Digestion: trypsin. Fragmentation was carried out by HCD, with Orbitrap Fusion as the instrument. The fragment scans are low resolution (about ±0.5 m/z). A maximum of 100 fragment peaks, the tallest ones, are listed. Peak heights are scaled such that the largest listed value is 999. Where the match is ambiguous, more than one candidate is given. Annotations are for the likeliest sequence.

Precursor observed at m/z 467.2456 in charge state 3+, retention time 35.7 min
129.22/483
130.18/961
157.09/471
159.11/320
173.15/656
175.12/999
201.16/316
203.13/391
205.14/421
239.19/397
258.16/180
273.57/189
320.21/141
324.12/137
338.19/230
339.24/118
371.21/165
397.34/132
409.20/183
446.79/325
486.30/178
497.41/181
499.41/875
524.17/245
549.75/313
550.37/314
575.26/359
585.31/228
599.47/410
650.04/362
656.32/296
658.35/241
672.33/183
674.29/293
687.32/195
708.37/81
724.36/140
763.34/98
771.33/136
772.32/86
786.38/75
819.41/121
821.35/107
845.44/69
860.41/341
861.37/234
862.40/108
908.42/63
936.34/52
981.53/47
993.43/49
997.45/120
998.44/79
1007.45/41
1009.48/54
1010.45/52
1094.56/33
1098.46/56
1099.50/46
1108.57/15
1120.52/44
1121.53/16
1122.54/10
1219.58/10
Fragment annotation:
y2+: 205.14
y5+: 575.26
y6+: 674.29
y6++: 338.19
y7+: 860.41
y8+: 997.45
y8++: 499.41
y9+: 1098.46
y9++: 549.75
y10++: 599.47
y11++: 650.04
b2+: 203.13
b6-H2O+: 708.37
b8-NH3+: 936.34
a2+: 175.12
b11++ or y6-H2O+: 656.32
immonium W: 159.11
y7+ isotope: 861.37
y8+ isotope: 998.44
y9+ isotope: 1099.50
Top hit: TTVTHWVKELDA
Conf.: firm
Modifications: none | Calculated mass: 1398.7143 Da | Precursor mass error: +0.5 ppm | Bond coverage: 8 of 11 | Measured neutral mass: 1398.715 Da | Residues the ladder does not order: K8-L10, D11-A12